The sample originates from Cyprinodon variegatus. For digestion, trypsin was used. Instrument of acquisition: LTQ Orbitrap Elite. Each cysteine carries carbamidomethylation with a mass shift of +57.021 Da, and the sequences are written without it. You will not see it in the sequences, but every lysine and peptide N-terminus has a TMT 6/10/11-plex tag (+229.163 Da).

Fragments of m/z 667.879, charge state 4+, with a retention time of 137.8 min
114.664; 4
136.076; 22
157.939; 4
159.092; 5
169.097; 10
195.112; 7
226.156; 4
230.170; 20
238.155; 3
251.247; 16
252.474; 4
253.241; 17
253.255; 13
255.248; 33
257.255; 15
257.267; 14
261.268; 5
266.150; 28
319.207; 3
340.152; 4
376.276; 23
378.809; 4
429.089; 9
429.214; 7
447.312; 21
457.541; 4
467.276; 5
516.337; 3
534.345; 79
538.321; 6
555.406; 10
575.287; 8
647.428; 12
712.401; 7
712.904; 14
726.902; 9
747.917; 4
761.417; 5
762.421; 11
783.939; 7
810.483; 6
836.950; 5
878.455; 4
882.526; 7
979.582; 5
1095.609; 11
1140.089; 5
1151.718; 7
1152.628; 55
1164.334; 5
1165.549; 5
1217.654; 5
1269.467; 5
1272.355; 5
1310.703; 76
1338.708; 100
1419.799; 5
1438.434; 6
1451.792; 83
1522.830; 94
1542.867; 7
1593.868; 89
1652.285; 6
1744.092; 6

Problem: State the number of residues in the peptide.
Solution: It has 18 residues.

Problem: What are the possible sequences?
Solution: TEDKYGWLAAPPAYISAK
Certainty: very high, 99%

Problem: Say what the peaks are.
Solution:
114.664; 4 none
136.076; 22 Y immonium
157.939; 4 none
159.092; 5 W immonium
169.097; 10 AP internal
195.112; 7 PP internal
226.156; 4 none
230.170; 20 whole tag
238.155; 3 none
251.247; 16 none
252.474; 4 none
253.241; 17 none
253.255; 13 none
255.248; 33 none
257.255; 15 none
257.267; 14 none
261.268; 5 none
266.150; 28 APP internal
319.207; 3 none
340.152; 4 none
376.276; 23 y1
378.809; 4 none
429.089; 9 none
429.214; 7 PPAY internal
447.312; 21 y2
457.541; 4 none
467.276; 5 none
516.337; 3 y3-H2O
534.345; 79 y3
538.321; 6 y8++
555.406; 10 none
575.287; 8 b3
647.428; 12 y4
712.401; 7 none
712.904; 14 none
726.902; 9 none
747.917; 4 none
761.417; 5 none
762.421; 11 none
783.939; 7 none
810.483; 6 none
836.950; 5 b11-H2O++
878.455; 4 none
882.526; 7 none
979.582; 5 none
1095.609; 11 b5
1140.089; 5 none
1151.718; 7 none
1152.628; 55 b6
1164.334; 5 none
1165.549; 5 none
1217.654; 5 none
1269.467; 5 none
1272.355; 5 none
1310.703; 76 none
1338.708; 100 b7
1419.799; 5 none
1438.434; 6 none
1451.792; 83 b8
1522.830; 94 b9
1542.867; 7 none
1593.868; 89 b10
1652.285; 6 none
1744.092; 6 none

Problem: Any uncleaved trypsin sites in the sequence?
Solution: 1 skipped, after K4.

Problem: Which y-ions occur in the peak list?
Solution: y1, y2, y3, y4 and y8.